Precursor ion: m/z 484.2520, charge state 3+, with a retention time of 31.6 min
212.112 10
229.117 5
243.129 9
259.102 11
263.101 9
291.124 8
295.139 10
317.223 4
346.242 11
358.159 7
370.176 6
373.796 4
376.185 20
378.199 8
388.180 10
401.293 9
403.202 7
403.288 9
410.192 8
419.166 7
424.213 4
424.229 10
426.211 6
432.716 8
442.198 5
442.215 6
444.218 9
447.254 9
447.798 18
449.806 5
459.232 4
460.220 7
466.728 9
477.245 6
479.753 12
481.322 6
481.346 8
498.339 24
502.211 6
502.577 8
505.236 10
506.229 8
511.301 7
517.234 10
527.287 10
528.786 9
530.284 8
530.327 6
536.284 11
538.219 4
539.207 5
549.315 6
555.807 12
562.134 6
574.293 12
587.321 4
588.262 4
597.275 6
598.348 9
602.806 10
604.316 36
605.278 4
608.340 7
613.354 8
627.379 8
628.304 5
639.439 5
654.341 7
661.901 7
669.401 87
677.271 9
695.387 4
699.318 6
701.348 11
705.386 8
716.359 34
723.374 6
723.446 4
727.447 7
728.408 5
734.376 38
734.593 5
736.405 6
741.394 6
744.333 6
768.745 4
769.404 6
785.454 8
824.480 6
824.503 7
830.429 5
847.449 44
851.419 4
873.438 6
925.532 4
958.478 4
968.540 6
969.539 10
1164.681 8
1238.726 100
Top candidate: VFDLELEGSDKAK (prob. 90%)
Mods: none; Monoisotopic mass: 1449.7351 Da; Cleavages seen: 4 of 12; Source protein: Phosphoribosylformylglycinamidine synthase subunit PurS (purS, Q57DR4); Protein positions: 42-54; Protein's organism: Brucella abortus; Neutral mass: 1449.734 Da; Stretches of unproven order: V1-F2, D3-E5, E7-D10, K11-K13
Fragment annotation:
y3: 346.242
y8++: 424.229
y9-H2O++: 479.753
y5-H2O: 530.284
y10-H2O++: 536.284
y6-H2O: 587.321
y11++: 602.806
y7-H2O: 716.359
y7: 734.376
y8-NH3: 830.429
y8: 847.449
y9-H2O: 958.478
Probable co-eluting peptide: LVIRPSGTEPLIR [z=3] - y4 498.339, y5 627.379, b7 723.446, y7 785.454, b8 824.503, y9 969.539, y11 1238.726

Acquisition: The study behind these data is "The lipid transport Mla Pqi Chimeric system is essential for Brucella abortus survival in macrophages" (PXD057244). The sample was taken from Brucella abortus. Sample conditions: material: cell lysate; extract: Strep-tag affinity pull-down of MpcA (MagStrep XT beads). Digest: trypsin. The instrument used was timsTOF Pro.